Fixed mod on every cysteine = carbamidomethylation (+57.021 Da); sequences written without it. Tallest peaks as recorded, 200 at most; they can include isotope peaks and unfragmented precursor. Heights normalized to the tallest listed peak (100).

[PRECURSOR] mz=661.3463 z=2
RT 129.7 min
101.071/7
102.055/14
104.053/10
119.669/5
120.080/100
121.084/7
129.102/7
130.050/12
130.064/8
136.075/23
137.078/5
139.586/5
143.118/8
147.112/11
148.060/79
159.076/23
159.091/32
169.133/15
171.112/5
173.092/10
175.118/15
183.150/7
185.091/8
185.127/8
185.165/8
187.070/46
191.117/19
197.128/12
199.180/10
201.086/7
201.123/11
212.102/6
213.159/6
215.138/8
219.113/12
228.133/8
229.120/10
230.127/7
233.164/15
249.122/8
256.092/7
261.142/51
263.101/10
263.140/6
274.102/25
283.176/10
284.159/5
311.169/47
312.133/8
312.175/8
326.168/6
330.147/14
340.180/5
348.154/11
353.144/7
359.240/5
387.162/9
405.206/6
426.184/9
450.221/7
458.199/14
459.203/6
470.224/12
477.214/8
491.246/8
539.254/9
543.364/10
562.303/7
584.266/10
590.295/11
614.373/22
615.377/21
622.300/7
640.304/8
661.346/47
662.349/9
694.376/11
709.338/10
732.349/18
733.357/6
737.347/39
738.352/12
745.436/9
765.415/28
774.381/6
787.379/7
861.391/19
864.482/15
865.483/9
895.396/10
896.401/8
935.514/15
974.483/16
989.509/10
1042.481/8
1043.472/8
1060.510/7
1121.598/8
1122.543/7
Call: AEWAVAAEYAIK
Certainty: near certain, 99%
Mods: none; Elemental formula: C62H92N14O18; Calculated mass: 1320.6714 Da; Precursor mass error: +5.0 ppm; Bonds covered: 6 of 11; Observed mass: 1320.678 Da
Peak labels: imm(E) at 102.055, y(1)-H2O+ at 129.102, imm(Y) at 136.075, imm(Y) isotope at 137.078, y(1)+ at 147.112, imm(W) at 159.091, a(2)+ at 173.092, b(2)+ at 201.086, b(3)+ at 387.162, b(4)+ at 458.199, b(4)+ isotope at 459.203, b(5)-H2O+ at 539.254, y(6)+ at 694.376, y(7)+ at 765.415, y(8)+ at 864.482, y(8)+ isotope at 865.483, y(9)+ at 935.514, y(10)+ at 1121.598
Apparently also in the isolation window: DASPVNPMTFLE, charge 2, m/z 660.81; its peaks: y(1)+ at 148.060, b(2)+ at 187.070, y(2)+ at 261.142, b(3)+ at 274.102, b(5)+ at 470.224, b(6)+ at 584.266, y(6)+ at 737.347

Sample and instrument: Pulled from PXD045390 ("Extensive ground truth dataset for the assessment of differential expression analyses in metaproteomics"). Cleaved with trypsin. The mass spectrometer used was Orbitrap Exploris 480, with HCD as the fragmentation method.